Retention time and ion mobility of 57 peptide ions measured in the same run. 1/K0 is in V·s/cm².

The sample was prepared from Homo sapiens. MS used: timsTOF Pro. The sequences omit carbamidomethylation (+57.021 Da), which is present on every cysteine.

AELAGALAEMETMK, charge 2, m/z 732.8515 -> 1/K0 1.015, RT 70.2 min
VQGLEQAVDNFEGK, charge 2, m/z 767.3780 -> 1/K0 1.010, RT 59.5 min
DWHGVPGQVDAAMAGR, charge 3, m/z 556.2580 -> 1/K0 0.782, RT 53.4 min
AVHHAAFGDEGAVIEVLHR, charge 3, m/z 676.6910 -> 1/K0 0.970, RT 49.5 min
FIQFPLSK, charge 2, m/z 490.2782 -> 1/K0 0.813, RT 62.6 min
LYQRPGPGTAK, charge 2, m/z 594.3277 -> 1/K0 0.912, RT 17.5 min
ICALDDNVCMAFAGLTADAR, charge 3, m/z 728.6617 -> 1/K0 1.001, RT 86.6 min
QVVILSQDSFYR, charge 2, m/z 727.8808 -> 1/K0 1.002, RT 62.2 min
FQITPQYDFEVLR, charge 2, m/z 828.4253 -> 1/K0 1.087, RT 80.7 min
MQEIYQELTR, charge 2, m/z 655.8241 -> 1/K0 0.960, RT 51.9 min
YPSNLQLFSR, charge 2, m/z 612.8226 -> 1/K0 0.928, RT 58.0 min
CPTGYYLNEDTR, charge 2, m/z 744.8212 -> 1/K0 1.011, RT 38.7 min
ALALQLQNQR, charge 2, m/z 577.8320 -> 1/K0 0.892, RT 42.4 min
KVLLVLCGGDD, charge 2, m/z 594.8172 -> 1/K0 0.908, RT 57.3 min
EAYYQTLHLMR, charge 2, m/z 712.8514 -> 1/K0 1.026, RT 51.3 min
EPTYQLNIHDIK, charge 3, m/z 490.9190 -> 1/K0 0.793, RT 48.2 min
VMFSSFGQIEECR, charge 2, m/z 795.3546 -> 1/K0 1.037, RT 63.9 min
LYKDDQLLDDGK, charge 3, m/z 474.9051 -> 1/K0 0.803, RT 37.0 min
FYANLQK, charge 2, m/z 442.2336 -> 1/K0 0.795, RT 31.5 min
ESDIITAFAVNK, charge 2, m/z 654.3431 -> 1/K0 0.961, RT 64.6 min
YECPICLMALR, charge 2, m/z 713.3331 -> 1/K0 0.991, RT 72.6 min
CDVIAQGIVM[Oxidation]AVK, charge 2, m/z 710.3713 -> 1/K0 0.993, RT 61.1 min
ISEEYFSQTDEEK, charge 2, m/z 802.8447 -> 1/K0 1.025, RT 41.1 min
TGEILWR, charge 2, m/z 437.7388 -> 1/K0 0.763, RT 44.9 min
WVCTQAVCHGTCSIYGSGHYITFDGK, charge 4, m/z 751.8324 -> 1/K0 0.968, RT 58.9 min
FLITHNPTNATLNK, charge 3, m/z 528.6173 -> 1/K0 0.765, RT 41.2 min
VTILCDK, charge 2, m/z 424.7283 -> 1/K0 0.775, RT 31.1 min
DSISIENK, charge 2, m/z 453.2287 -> 1/K0 0.790, RT 26.5 min
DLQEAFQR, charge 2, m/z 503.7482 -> 1/K0 0.825, RT 40.6 min
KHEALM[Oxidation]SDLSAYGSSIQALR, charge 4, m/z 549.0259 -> 1/K0 0.881, RT 55.0 min
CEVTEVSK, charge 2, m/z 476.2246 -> 1/K0 0.841, RT 18.1 min
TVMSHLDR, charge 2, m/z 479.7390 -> 1/K0 0.839, RT 19.7 min
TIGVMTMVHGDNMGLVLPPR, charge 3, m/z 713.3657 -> 1/K0 0.987, RT 77.5 min
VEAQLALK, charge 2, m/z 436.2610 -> 1/K0 0.806, RT 55.0 min
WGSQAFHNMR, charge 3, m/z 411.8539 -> 1/K0 0.775, RT 31.8 min
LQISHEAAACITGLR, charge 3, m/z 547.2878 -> 1/K0 0.802, RT 50.3 min
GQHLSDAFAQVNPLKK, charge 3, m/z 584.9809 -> 1/K0 0.885, RT 50.0 min
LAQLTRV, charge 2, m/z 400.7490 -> 1/K0 0.774, RT 36.0 min
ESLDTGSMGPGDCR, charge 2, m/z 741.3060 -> 1/K0 0.970, RT 34.6 min
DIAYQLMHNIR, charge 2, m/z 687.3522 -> 1/K0 1.013, RT 62.2 min
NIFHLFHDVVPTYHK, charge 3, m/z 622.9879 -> 1/K0 0.867, RT 63.1 min
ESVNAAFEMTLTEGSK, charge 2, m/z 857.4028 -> 1/K0 1.072, RT 64.3 min
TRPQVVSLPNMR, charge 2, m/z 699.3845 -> 1/K0 0.979, RT 43.0 min
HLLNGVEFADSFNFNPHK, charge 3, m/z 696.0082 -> 1/K0 0.984, RT 68.5 min
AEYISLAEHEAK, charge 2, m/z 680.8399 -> 1/K0 1.009, RT 37.7 min
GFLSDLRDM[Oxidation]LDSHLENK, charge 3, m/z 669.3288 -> 1/K0 0.925, RT 72.8 min
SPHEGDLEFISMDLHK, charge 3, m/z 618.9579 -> 1/K0 0.882, RT 57.7 min
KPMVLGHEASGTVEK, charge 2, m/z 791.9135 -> 1/K0 1.074, RT 23.4 min
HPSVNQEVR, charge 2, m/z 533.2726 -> 1/K0 0.852, RT 14.1 min
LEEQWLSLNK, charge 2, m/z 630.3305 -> 1/K0 0.933, RT 59.9 min
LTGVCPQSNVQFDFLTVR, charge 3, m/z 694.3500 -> 1/K0 0.912, RT 81.5 min
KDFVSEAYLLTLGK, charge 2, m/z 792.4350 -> 1/K0 1.056, RT 72.8 min
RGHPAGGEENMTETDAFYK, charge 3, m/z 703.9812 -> 1/K0 0.873, RT 33.2 min
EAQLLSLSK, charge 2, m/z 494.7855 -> 1/K0 0.825, RT 45.7 min
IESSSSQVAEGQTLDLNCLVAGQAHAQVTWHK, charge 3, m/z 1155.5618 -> 1/K0 1.228, RT 67.3 min
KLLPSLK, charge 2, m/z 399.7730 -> 1/K0 0.781, RT 33.2 min
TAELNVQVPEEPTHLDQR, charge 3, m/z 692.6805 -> 1/K0 0.919, RT 53.3 min